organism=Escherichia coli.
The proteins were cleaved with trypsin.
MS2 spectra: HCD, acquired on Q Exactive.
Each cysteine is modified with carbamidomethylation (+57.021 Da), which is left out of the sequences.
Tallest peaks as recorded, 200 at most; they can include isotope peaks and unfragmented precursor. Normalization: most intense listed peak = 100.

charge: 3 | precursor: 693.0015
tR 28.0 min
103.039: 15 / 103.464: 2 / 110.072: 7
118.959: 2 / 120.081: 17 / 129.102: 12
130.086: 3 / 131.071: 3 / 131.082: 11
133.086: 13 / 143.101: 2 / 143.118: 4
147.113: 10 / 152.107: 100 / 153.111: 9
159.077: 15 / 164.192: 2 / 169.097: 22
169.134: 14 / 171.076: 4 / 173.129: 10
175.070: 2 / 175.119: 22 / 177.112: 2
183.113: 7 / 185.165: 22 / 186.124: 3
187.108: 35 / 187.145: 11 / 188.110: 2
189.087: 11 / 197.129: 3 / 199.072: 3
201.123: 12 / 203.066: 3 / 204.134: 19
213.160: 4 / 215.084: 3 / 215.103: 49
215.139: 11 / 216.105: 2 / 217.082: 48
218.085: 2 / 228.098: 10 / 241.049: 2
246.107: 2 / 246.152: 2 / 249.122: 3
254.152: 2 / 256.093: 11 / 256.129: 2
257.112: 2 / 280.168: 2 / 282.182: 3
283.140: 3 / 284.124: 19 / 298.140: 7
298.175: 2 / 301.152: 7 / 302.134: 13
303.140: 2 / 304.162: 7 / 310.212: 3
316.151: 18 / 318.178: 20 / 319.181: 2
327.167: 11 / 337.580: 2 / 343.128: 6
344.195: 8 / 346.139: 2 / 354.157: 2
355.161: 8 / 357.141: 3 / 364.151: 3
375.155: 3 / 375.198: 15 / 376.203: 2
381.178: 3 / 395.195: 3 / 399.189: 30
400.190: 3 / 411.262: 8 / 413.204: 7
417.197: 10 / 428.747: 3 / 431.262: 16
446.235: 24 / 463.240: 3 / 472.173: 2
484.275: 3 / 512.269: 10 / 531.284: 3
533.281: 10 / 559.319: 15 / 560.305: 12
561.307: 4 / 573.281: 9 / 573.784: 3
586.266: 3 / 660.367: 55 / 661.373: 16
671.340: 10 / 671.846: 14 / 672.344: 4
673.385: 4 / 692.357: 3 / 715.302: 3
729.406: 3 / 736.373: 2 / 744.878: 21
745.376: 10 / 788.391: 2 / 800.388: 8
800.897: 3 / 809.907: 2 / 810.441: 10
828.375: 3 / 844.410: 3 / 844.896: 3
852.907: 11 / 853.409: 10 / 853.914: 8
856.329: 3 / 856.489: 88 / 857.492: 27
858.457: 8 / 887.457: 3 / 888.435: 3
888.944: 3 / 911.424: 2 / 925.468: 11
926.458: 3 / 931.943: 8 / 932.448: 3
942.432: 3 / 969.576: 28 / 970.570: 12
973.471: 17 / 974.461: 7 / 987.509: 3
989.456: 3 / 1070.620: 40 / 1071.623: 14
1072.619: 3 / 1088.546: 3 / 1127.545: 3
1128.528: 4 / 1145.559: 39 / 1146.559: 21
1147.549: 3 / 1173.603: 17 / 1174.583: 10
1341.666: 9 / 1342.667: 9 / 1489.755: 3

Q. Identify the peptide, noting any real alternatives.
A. VDSASEFK[+68.0262]GYDHLELNGK 99%

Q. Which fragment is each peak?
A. 110.072 [imm. H], 120.081 [imm. F], 129.102 [y1-H2O], 130.086 [y1-NH3], 147.113 [y1], 186.124 [y2-H2O], 187.108 [a2], 188.110 [a2 M+1], 204.134 [y2], 215.103 [b2], 216.105 [b2 M+1], 228.098 [int(SAS-H2O)], 246.107 [int(SAS)], 284.124 [b3-H2O], 301.152 [y3-NH3], 302.134 [b3], 303.140 [b3 M+1], 318.178 [y3], 319.181 [y3 M+1], 346.139 [int(SEF-H2O)], 355.161 [b4-H2O], 364.151 [int(SEF)], 431.262 [y4], 463.240 [y8^2], 560.305 [y5], 561.307 [y5 M+1], 573.281 [y10^2], 573.784 [y10^2 M+1], 671.340 [y11^2], 671.846 [y11^2 M+1], 672.344 [y11^2 M+2], 673.385 [y6], 736.373 [y12-NH3^2], 744.878 [y12^2], 745.376 [y12^2 M+1], 800.388 [y13-H2O^2], 800.897 [y13-H2O^2 M+1], 810.441 [y7], 844.410 [y14-NH3^2], 852.907 [y14^2], 853.409 [y14^2 M+1], 853.914 [y14^2 M+2], 888.435 [y15^2], 888.944 [y15^2 M+1], 925.468 [y8], 931.943 [y16^2], 932.448 [y16^2 M+1], 989.456 [b9], 1088.546 [y9], 1127.545 [y10-H2O], 1128.528 [y10-NH3], 1145.559 [y10], 1146.559 [y10 M+1], 1341.666 [y11], 1342.667 [y11 M+1]

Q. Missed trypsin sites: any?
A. No missed cleavages.

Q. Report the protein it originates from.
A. Alanine--tRNA ligase (alaS, Q8X3W8), residues 452 to 469.

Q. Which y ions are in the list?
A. y1, y2, y3, y4, y5, y6, y7, y8, y9, y10, y11, y12, y14, y15 and y16.